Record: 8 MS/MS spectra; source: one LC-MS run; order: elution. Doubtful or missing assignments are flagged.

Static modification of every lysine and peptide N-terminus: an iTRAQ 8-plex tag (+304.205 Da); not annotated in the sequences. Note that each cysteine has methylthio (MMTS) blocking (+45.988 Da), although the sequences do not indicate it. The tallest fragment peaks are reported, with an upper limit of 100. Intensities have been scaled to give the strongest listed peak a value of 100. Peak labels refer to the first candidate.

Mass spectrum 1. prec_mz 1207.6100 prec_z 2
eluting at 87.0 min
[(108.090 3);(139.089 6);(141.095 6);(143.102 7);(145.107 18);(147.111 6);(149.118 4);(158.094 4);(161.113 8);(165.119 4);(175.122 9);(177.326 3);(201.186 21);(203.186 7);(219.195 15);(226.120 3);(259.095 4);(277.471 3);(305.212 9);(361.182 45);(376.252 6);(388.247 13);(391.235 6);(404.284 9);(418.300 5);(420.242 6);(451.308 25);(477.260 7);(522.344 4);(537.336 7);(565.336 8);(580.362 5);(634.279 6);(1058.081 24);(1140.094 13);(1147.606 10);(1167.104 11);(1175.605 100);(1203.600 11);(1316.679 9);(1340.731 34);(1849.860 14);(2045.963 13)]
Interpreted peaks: 158.094 y1-NH3; 175.122 y1; 305.212 intact tag; 361.182 y3; 537.336 a2; 565.336 b2; 634.279 y6; 1147.606 b8-CH4SO; 1175.605 parent-CH4SO^2; 1203.600 y12; 1316.679 y13; 1849.860 y18
Leading candidate: M[Oxidation]ISTSEEIAQVGTISAN[Deamidated]GER (more likely than not)

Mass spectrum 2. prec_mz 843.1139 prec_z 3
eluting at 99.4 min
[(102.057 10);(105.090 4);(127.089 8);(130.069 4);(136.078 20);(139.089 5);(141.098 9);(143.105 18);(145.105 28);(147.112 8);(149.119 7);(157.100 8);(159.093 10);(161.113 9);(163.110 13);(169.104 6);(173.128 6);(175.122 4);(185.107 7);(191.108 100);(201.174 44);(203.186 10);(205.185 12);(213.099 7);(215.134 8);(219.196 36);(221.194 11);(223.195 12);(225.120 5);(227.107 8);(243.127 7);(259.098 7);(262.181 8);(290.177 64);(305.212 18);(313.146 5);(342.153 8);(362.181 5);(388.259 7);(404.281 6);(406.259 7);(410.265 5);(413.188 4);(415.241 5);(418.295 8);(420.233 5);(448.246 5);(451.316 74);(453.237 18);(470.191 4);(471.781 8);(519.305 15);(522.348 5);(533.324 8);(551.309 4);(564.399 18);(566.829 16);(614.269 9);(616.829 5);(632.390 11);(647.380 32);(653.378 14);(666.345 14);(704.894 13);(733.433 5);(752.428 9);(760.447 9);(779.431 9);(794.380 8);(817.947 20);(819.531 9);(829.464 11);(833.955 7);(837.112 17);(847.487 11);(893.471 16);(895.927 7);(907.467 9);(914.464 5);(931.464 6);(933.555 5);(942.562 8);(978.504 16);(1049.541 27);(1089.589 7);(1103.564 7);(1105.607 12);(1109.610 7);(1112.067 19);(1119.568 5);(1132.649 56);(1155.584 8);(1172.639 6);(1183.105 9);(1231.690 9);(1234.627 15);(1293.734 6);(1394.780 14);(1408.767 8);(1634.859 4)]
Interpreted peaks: 305.212 intact tag; 406.259 b1; 451.316 y1; 647.380 y8^2; 666.345 b3; 704.894 y9^2; 779.431 b4; 817.947 y11^2; 837.112 parent-H2O^3; 893.471 b5; 1109.610 y6; 1119.568 b7; 1293.734 y8; 1408.767 y9; 1634.859 y11
Leading candidate: TMEINPEN[Deamidated]AIMEELRK (about even)

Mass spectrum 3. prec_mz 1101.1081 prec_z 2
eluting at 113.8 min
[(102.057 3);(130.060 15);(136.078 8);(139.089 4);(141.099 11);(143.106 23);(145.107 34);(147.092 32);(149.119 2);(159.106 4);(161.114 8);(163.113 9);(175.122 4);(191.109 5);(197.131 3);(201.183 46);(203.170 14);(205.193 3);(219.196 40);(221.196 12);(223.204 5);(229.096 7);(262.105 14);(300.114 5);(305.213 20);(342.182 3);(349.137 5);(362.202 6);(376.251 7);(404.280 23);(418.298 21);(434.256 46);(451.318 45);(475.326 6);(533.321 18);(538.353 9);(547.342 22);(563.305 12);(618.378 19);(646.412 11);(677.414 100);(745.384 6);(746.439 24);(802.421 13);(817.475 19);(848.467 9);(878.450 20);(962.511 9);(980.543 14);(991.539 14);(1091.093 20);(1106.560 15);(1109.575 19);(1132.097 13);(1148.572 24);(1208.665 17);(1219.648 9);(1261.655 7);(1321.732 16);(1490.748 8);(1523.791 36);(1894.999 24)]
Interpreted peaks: 102.057 imm. E; 136.078 imm. Y; 305.213 intact tag; 434.256 b1; 451.318 y1; 547.342 b2; 618.378 b3; 677.414 y3; 746.439 b4; 817.475 b5; 980.543 b6; 1109.575 b7; 1321.732 b9; 1523.791 b11
Leading candidate: ELAQAYEVLSDPEK isolated at M+1 (almost certain)
Molecular formula: C84[13C]14H158N22[15N]2O32
Explained intensity: 38%

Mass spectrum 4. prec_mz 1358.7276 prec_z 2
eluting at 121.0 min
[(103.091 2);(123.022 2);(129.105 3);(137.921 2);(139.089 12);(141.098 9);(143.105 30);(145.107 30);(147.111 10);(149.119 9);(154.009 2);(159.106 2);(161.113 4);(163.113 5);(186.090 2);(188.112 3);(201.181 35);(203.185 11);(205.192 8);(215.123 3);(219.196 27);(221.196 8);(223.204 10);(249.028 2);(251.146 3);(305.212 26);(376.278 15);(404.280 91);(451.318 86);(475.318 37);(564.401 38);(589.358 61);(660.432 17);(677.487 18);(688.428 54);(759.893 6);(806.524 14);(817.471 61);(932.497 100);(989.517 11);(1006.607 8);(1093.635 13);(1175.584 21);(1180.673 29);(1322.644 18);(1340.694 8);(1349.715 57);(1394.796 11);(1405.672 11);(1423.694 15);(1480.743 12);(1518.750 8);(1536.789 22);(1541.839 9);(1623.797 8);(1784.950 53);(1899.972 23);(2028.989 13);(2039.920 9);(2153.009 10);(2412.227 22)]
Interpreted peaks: 305.212 intact tag; 404.280 b1; 451.318 y1; 475.318 b2; 564.401 y2; 589.358 b3; 660.432 a4; 677.487 y3; 688.428 b4; 806.524 y4; 817.471 b5; 932.497 b6; 989.517 b7; 1006.607 y6; 1093.635 y7; 1175.584 b9; 1180.673 y8; 1322.644 b10; 1349.715 parent-H2O^2; 1394.796 y10; 1405.672 b11-H2O; 1423.694 b11; 1518.750 b12-H2O; 1536.789 b12; 1623.797 b13; 1784.950 y14; 1899.972 y15
Leading candidate: VANVEN[Deamidated]GGEFTISSAEEIIK (almost certain)
Molecular formula: C105[13C]14H194N28[15N]2O41
Precursor error: -0.8 ppm
Explained intensity: 73%
Protein match: Glutaredoxin-dependent peroxiredoxin (LLUT_LOCUS25056, A0AAV1XQZ1)
Location: 141-160

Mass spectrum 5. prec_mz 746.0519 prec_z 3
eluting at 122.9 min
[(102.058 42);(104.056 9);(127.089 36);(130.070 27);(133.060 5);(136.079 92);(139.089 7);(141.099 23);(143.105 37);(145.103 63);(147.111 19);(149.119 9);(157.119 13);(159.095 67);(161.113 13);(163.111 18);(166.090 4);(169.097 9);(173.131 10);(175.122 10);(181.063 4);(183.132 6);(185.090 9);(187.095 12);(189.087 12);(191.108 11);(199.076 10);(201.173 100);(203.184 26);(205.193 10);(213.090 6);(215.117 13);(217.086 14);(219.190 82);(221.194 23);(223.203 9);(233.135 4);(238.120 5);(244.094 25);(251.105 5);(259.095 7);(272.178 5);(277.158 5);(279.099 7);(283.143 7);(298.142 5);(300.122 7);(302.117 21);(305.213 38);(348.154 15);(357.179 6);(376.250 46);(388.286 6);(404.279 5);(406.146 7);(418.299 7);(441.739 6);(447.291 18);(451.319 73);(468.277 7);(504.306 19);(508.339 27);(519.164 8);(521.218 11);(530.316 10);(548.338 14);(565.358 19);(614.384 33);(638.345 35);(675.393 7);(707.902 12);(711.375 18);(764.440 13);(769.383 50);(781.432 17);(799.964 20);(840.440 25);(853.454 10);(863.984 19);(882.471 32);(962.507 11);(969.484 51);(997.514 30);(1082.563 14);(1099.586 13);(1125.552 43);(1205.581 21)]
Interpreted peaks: 305.213 intact tag; 357.179 int. IQD; 376.250 b1; 451.319 y1; 548.338 y2-NH3; 565.358 y2; 638.345 b3; 769.383 b4; 781.432 y4; 882.471 b5; 997.514 y6; 1125.552 b7
Leading candidate: AFDMIQDISESENK isolated at M+1 (almost certain)
Molecular formula: C82[13C]14H155N23[15N]2O33S
Explained intensity: 23%

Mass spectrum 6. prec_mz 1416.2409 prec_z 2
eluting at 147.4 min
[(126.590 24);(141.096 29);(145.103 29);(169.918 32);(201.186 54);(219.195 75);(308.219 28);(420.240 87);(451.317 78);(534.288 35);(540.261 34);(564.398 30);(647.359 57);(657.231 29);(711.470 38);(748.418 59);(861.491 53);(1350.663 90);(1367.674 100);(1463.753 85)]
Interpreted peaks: 420.240 b1; 451.317 y1; 534.288 b2; 564.398 y2; 647.359 b3; 657.231 int. PEEGED; 711.470 y3; 748.418 b4; 861.491 b5; 1350.663 b9; 1367.674 y9; 1463.753 b10
Leading candidate: DNLTLWTSDIPEEGEDFLK isolated at M+1 (almost certain)
Molecular formula: C113[13C]14H196N28[15N]2O42
Explained intensity: 71%
Protein match: 14-3-3 domain-containing protein (LLUT_LOCUS29986, A0AAV1Y4G5)
Location: 226-244

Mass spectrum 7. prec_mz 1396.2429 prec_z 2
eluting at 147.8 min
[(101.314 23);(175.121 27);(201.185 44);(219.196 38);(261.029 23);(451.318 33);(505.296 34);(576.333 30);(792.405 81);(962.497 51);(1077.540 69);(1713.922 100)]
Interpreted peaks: 175.121 y1; 505.296 b2; 576.333 b3; 792.405 b5; 962.497 b7; 1077.540 b8; 1713.922 y17
Leading candidate: AEATDVAN[Deamidated]AVLDGSDAILLGAETLR isolated at M+1 (highly likely)
Molecular formula: C112[13C]7H200N31[15N]O44
Explained intensity: 71%

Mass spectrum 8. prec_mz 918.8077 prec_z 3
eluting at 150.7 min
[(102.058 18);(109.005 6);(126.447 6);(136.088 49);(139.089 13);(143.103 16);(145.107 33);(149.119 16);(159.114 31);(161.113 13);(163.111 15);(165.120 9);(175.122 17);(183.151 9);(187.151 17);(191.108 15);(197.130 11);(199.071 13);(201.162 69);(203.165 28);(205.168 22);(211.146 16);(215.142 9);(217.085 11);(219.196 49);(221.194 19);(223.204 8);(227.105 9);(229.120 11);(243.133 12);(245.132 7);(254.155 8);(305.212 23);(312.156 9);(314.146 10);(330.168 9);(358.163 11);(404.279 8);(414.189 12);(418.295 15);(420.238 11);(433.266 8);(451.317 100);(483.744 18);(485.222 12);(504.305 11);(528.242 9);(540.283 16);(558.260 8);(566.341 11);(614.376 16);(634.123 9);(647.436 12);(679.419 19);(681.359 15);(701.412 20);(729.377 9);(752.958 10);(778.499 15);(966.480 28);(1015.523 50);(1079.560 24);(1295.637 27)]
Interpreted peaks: 305.212 intact tag; 433.266 b1; 451.317 y1; 504.305 b2; 614.376 y2; 701.412 y3; 966.480 b6; 1079.560 b7; 1295.637 b9
Leading candidate: QAFDEAISELDTLGEESYK isolated at M+1 (highly likely)
Molecular formula: C107[13C]14H189N27[15N]2O43
Explained intensity: 23%

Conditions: Species listed for the study: Lupinus albus and Lupinus mutabilis. The study asks how sugar starvation and asparagine feeding change the proteome of lupin embryonic axes, with a focus on lipid breakdown, peroxisomes and autophagy. Embryonic axes of white lupin and Andean lupin were isolated from imbibed seeds and cultured for 96 h in the dark on Heller medium with or without 60 mM sucrose, each with or without 35 mM asparagine. Proteins were compared by multiplexed iTRAQ labelling in three independent experiments. Axes ground in liquid nitrogen, Tris buffer extraction, TCA/acetone precipitation, FASP digestion, iTRAQ 8plex labelling, pooled, high-pH reversed-phase fractionation (25 fractions), LC-MS/MS on Q Exactive. The protein sample was treated with trypsin for digestion. MS/MS acquired on Q Exactive.